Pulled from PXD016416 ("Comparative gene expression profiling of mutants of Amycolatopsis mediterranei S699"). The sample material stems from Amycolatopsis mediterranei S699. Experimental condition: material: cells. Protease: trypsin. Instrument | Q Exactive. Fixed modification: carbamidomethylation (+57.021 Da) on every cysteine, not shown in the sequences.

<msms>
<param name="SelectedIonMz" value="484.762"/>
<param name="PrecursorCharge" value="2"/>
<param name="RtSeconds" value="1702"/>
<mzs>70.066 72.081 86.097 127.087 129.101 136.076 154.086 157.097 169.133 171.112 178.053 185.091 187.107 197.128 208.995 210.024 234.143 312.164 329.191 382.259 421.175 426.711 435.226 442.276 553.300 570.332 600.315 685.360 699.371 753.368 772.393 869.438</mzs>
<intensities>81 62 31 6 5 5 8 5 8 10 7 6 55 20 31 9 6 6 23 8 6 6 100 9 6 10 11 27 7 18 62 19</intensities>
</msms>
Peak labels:
y3 +PGR	329.19
y4 +L	442.28
y5 +Q	570.33
y6 +D	685.36
y7 +S	772.39
y8 +P	869.44
y8 2+	435.23
b2 +VP	197.13
y3-NH3	312.16
y8-NH3 2+	426.71
a2	169.13
int. PS-CO	157.10
int. PS	185.09
imm(P)	70.07
imm(V)	72.08
imm(L/I)	86.10
Top candidate: VPSDQLPGR (confident)
Share of listed intensity explained: 71%
Backbone bonds with an ion: 6 of 8
From protein: Alanine--tRNA ligase (alaS, A0A9R0NV71)
Residues: 731-739
Species: Amycolatopsis mediterranei
Neutral mass: 967.509 Da
Residues whose order the peaks leave open: P7-R9